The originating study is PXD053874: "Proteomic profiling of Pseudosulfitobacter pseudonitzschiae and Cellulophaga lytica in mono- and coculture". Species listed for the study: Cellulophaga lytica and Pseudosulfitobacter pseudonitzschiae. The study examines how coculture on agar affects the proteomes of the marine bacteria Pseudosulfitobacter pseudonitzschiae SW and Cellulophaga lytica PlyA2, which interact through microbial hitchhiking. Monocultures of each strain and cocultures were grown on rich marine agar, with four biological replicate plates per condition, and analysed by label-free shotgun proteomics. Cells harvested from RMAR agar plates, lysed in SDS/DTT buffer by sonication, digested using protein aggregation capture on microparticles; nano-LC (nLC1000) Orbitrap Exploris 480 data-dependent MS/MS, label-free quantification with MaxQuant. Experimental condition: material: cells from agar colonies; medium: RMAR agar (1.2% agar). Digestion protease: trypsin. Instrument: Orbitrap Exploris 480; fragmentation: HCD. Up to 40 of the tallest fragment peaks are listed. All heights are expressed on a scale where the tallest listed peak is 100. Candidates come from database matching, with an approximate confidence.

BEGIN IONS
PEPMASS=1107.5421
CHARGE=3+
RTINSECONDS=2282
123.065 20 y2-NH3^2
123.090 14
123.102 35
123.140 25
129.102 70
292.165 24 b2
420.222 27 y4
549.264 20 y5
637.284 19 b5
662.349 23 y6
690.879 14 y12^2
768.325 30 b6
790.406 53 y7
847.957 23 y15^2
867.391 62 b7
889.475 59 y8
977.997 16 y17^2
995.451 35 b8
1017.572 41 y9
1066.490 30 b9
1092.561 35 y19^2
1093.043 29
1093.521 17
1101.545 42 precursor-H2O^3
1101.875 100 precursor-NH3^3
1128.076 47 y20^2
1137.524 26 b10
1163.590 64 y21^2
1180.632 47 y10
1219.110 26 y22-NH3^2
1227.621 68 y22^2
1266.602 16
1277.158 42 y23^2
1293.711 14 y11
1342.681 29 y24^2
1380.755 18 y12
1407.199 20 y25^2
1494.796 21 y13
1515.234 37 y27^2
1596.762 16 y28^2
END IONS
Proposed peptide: KYSEEMVQAATQMESLNSLYKVQLESASR 99%
PTMs: none
Error: -0.6 ppm
Cleavages seen: 21 of 28
Protein: Gliding motility-associated protein GldL (Celly_0758, F0RCB3)
Protein positions: 146-174
Protein's organism: Cellulophaga lytica
Observed mass: 3319.604 Da
Order not shown by the fragments: S3-E4, T11-Q12, M13-E14, S15-L16, S26-R29